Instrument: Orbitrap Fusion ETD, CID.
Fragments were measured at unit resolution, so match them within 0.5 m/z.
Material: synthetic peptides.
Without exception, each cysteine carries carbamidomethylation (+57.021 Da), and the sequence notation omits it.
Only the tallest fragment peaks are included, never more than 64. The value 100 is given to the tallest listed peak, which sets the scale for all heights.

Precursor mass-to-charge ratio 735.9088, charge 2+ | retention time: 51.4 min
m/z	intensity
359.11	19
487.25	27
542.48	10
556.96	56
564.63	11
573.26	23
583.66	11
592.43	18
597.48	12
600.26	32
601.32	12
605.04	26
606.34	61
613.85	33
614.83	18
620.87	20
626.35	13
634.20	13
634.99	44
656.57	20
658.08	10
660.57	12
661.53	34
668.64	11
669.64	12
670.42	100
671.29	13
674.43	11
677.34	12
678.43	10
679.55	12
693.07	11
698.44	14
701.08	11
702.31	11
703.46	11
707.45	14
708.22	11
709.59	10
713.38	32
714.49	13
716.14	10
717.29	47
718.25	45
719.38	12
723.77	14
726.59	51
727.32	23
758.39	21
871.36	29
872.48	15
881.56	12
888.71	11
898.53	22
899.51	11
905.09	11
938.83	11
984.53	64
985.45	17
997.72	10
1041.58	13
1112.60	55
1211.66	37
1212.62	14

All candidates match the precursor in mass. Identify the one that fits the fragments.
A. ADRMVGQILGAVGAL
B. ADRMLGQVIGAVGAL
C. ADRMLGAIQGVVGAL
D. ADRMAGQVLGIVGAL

Candidate A: ADRMVGQILGAVGAL. How many b and y ions does each candidate match? 17 for A, 13 for B, 8 for C and 8 for D.

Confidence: firm, 99%
Matched peaks:
359.11  y4+
487.25  y6+
600.26  y7+
713.38  y8+
898.53  y10+
997.72  y11+
573.26  b5+
758.39  b7+
871.36  b8+
984.53  b9+
1041.58  b10+
1112.60  b11+
556.96  b11++
1211.66  b12+
606.34  b12++
634.99  b13++
670.42  b14++
726.59  p-H2O++
601.32  y7+ isotope
714.49  y8+ isotope
872.48  b8+ isotope
899.51  y10+ isotope
985.45  b9+ isotope
1212.62  b12+ isotope